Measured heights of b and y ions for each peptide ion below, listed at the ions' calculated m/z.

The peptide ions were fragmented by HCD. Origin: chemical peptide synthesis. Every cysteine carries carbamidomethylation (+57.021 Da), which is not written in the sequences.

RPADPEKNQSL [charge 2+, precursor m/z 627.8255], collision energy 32
132.102; 33 (y1+) / 219.134; 27 (y2+) / 325.198; 44 (b3+) / 347.193; 36 (y3+) / 440.225; 1000 (b4+) / 454.733; 68 (b8++) / 501.249; 44 (y9++) / 518.762; 181 (b9++) /
562.278; 179 (b10++) / 589.330; 76 (y5+) / 666.321; 326 (b6+) / 794.416; 286 (b7+) / 815.426; 307 (y7+) / 908.458; 125 (b8+) / 1036.517; 27 (b9+) / 1098.543; 42 (y10+)

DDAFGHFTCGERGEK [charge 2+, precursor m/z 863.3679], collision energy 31
147.113; 81 (y1+) / 231.061; 303 (b2+) / 302.098; 618 (b3+) / 333.177; 88 (y3+) / 449.167; 69 (b4+) / 489.278; 185 (y4+) / 506.188; 65 (b5+) / 542.248; 25 (y9++) /
610.777; 533 (y10++) / 618.321; 43 (y5+) / 639.288; 528 (y11++) / 643.247; 557 (b6+) / 675.342; 189 (y6+) / 697.283; 48 (b12++) / 712.822; 397 (y12++) / 725.794; 41 (b13++) /
748.341; 782 (y13++) / 790.315; 635 (b14++) / 790.315; 635 (b7+) / 805.854; 397 (y14++) / 835.373; 356 (y7+) / 891.363; 79 (b8+) / 936.420; 808 (y8+) / 1051.394; 39 (b9+) /
1083.489; 1000 (y9+) / 1220.548; 221 (y10+) / 1237.458; 38 (b11+) / 1277.569; 489 (y11+) / 1393.559; 30 (b12+) / 1424.638; 64 (y12+)

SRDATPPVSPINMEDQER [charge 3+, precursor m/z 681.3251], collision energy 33
175.119; 217 (y1+) / 244.140; 26 (b2+) / 274.127; 33 (y4++) / 304.162; 33 (y2+) / 314.656; 561 (b6++) / 363.182; 524 (b7++) / 412.717; 113 (b8++) / 430.204; 37 (b4+) /
432.220; 247 (y3+) / 456.233; 188 (b9++) / 504.759; 181 (b10++) / 531.252; 708 (b5+) / 547.247; 194 (y4+) / 561.301; 34 (b11++) / 566.259; 458 (y9++) / 609.775; 140 (y10++) /
628.305; 54 (b6+) / 676.290; 369 (y5+) / 683.843; 22 (b13++) / 725.358; 22 (b7+) / 756.362; 117 (y13++) / 807.330; 350 (y6+) / 824.426; 479 (b8+) / 911.458; 628 (b9+) /
921.373; 1000 (y7+) / 1034.457; 226 (y8+) / 1121.595; 33 (b11+) / 1131.510; 500 (y9+) / 1218.542; 228 (y10+) / 1317.610; 27 (y11+)

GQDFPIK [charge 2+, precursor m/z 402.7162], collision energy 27
147.113; 488 (y1+) / 186.087; 341 (b2+) / 260.197; 153 (y2+) / 301.114; 109 (b3+) / 357.250; 719 (y3+) / 504.318; 255 (y4+) / 619.345; 1000 (y5+)

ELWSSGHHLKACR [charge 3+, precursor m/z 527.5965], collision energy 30
175.119; 39 (y1+) / 243.134; 78 (b2+) / 267.644; 6 (y4++) / 324.187; 11 (y5++) / 335.150; 14 (y2+) / 392.716; 61 (y6++) / 406.187; 75 (y3+) / 429.213; 12 (b3+) /
461.245; 61 (y7++) / 489.756; 132 (y8++) / 516.245; 18 (b4+) / 533.272; 352 (y9++) / 534.282; 113 (y4+) / 576.788; 1000 (y10++) / 647.366; 91 (y5+) / 669.828; 880 (y11++) /
726.370; 24 (y12++) / 784.425; 117 (y6+) / 1065.537; 5 (y9+)

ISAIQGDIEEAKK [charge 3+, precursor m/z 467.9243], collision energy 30
147.113; 538 (y1+) / 201.123; 675 (b2+) / 272.160; 241 (b3+) / 275.208; 143 (y2+) / 346.245; 115 (y3+) / 359.211; 93 (y6++) / 385.245; 80 (b4+) / 445.235; 177 (y8++) /
475.287; 223 (y4+) / 509.264; 539 (y9++) / 565.806; 574 (y10++) / 601.325; 594 (y11++) / 604.330; 375 (y5+) / 644.841; 908 (y12++) / 685.352; 148 (b7+) / 717.414; 237 (y6+) /
832.441; 109 (y7+) / 889.463; 1000 (y8+) / 1017.521; 524 (y9+)

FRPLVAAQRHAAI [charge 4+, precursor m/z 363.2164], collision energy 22
132.102; 195 (y1+) / 203.139; 61 (y2+) / 257.660; 21 (b4++) / 279.828; 21 (y8+++) / 304.177; 204 (b2+) / 307.195; 71 (b5++) / 312.851; 26 (y9+++) / 342.713; 30 (b6++) /
348.201; 23 (y6++) / 382.896; 116 (y11+++) / 383.720; 151 (y7++) / 392.896; 83 (b10+++) / 401.230; 42 (b3+) / 416.576; 55 (b11+++) / 419.238; 1000 (y8++) / 434.930; 113 (y12+++) /
440.255; 28 (b12+++) / 468.772; 342 (y9++) / 514.314; 646 (b4+) / 525.314; 35 (y10++) / 567.336; 20 (y5+) / 573.841; 18 (y11++) / 588.841; 92 (b10++) / 613.382; 57 (b5+) /
624.360; 23 (b11++) / 695.395; 29 (y6+) / 766.432; 26 (y7+) / 837.469; 13 (y8+)

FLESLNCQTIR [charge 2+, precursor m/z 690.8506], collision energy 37
175.119; 302 (y1+) / 261.160; 429 (b2+) / 288.203; 90 (y2+) / 389.251; 138 (y3+) / 390.202; 47 (b3+) / 477.234; 18 (b4+) / 517.309; 121 (y4+) / 677.340; 314 (y5+) /
791.383; 706 (y6+) / 904.467; 323 (y7+) / 991.499; 900 (y8+) / 1120.542; 1000 (y9+) / 1233.626; 102 (y10+)

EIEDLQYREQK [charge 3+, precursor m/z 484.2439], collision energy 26
147.113; 33 (y1+) / 243.134; 26 (b2+) / 275.171; 39 (y2+) / 280.661; 15 (y4++) / 362.193; 112 (y5++) / 404.214; 3 (y3+) / 426.222; 165 (y6++) / 482.764; 284 (y7++) /
540.278; 597 (y8++) / 560.315; 16 (y4+) / 604.799; 1000 (y9++) / 661.341; 30 (y10++) / 723.378; 69 (y5+) / 851.437; 42 (y6+) / 964.521; 8 (y7+)

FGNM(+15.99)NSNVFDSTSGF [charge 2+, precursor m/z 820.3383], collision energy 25
166.086; 637 (y1+) / 223.108; 524 (y2+) / 310.140; 647 (y3+) / 319.140; 62 (b3+) / 411.187; 223 (y4+) / 466.175; 120 (b4+) / 498.219; 196 (y5+) / 580.218; 141 (b5+) /
613.246; 242 (y6+) / 667.250; 105 (b6+) / 760.315; 603 (y7+) / 781.293; 177 (b7+) / 859.383; 71 (y8+) / 880.362; 1000 (b8+) / 1027.430; 287 (b9+) / 1142.457; 423 (b10+) /
1229.489; 108 (b11+) / 1330.537; 87 (b12+)

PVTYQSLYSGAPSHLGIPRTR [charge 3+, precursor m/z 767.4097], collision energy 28
175.119; 36 (y1+) / 197.128; 282 (b2+) / 265.164; 13 (y4++) / 298.176; 229 (b3+) / 350.217; 12 (y6++) / 406.759; 14 (y7++) / 461.239; 47 (b4+) / 475.288; 11 (y8++) /
529.320; 38 (y4+) / 567.331; 95 (y10++) / 589.298; 62 (b5+) / 602.849; 32 (y11++) / 631.360; 120 (y12++) / 674.876; 199 (y13++) / 676.330; 28 (b6+) / 699.426; 32 (y6+) /
744.859; 16 (b14++) / 756.408; 428 (y14++) / 789.414; 13 (b7+) / 812.510; 15 (y7+) / 812.950; 226 (y15++) / 856.466; 655 (y16++) / 920.495; 413 (y17++) / 952.477; 9 (b8+) /
1002.026; 354 (y18++) / 1052.550; 1000 (y19++) / 1102.085; 166 (y20++) / 1133.654; 11 (y10+)

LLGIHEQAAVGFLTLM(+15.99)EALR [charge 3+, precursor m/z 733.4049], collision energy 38
175.119; 588 (y1+) / 227.175; 145 (b2+) / 284.197; 123 (b3+) / 288.203; 231 (y2+) / 359.240; 419 (y3+) / 374.705; 94 (y6++) / 396.224; 25 (b7++) / 431.743; 107 (b8++) /
467.261; 33 (b9++) / 488.283; 453 (y4+) / 534.340; 205 (b5+) / 545.306; 51 (b11++) / 555.305; 23 (y9++) / 635.318; 543 (y5+) / 663.382; 291 (b6+) / 748.402; 470 (y6+) /
791.441; 331 (b7+) / 849.450; 873 (y7+) / 862.478; 722 (b8+) / 920.487; 33 (b17++) / 933.515; 1000 (b9+) / 962.534; 245 (y8+) / 1032.584; 298 (b10+) / 1089.605; 644 (b11+) /
1109.602; 34 (y9+) / 1166.624; 128 (y10+) / 1236.674; 198 (b12+)

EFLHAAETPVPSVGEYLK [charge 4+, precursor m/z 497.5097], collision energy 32
147.113; 557 (y1+) / 260.197; 236 (y2+) / 277.118; 78 (b2+) / 305.166; 35 (y5++) / 399.693; 40 (b7++) / 423.260; 449 (y3+) / 446.742; 103 (y8++) / 450.217; 242 (b8++) /
533.279; 39 (y15+++) / 552.303; 334 (y4+) / 598.298; 76 (b5+) / 609.324; 1000 (y5+) / 669.336; 66 (b6+) / 708.393; 107 (y6+) / 718.364; 38 (b14++) / 795.425; 211 (y7+) /
798.378; 291 (b7+) / 864.417; 127 (b16++) / 892.477; 416 (y8+) / 899.426; 211 (b8+)

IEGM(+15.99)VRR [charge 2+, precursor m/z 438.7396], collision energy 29
175.119; 1000 (y1+) / 243.134; 377 (b2+) / 317.676; 999 (y5++) / 382.198; 330 (y6++) / 634.345; 254 (y5+) / 702.360; 299 (b6+) / 763.388; 320 (y6+)